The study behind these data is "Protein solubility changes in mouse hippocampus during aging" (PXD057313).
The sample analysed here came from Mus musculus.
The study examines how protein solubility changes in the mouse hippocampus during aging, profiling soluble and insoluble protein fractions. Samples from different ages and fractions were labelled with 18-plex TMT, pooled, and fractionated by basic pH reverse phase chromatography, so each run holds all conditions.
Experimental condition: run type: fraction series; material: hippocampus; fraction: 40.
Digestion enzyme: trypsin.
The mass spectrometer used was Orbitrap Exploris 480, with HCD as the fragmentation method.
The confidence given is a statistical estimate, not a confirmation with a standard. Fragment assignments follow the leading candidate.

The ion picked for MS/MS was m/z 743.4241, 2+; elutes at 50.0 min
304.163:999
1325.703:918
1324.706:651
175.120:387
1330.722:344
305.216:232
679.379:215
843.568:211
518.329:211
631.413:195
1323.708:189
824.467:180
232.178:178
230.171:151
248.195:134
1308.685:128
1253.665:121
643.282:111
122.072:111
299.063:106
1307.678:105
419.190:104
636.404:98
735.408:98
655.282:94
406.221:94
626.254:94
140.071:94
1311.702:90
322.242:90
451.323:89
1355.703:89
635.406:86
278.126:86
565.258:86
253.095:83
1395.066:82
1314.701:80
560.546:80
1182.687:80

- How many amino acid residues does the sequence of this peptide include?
  The peptide is 11 residues long.

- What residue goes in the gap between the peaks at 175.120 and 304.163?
  The distance between the peaks is 129.043, which fits the residue mass of glutamate (E), 129.043.

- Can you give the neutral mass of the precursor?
  1484.834 Da, which is the difference m/z − 1.00728 multiplied by 2.

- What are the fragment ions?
  175.120 y1, 304.163 y2, 419.190 y3, 643.282 y5, 518.329 b3, 631.413 b4, 843.568 b6, 1182.687 b9, 626.254 y5-NH3, 305.216 tag ion

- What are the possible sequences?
  [+304.2071]-GGVILVSHDER [99%]